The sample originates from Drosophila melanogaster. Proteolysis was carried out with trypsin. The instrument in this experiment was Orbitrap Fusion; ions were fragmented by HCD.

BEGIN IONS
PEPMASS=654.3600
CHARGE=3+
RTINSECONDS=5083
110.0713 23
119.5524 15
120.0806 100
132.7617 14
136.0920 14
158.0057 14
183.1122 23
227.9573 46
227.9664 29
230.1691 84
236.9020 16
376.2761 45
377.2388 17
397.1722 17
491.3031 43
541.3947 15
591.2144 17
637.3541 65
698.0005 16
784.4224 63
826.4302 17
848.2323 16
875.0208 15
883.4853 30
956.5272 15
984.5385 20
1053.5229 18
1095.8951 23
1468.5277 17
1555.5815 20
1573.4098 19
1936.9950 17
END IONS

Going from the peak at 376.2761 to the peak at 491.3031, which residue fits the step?
Delta = 115.0270; match: aspartate (D) (residue mass 115.0269).

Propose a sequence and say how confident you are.
[TMT6plex]-FPYFVTMQQVDK[TMT6plex], 99%

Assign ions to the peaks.
120.08: imm(F)
230.17: cleaved tag
376.28: y1
377.24: b1
491.30: y2
637.35: b3
784.42: b4
883.49: b5
984.54: b6

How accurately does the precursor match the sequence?
A theoretical m/z of 654.3584 puts the error at +2.4 ppm.

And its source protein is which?
Malignant T-cell-amplified sequence 1 homolog (MCTS1, Q9W445), residues 89 to 100.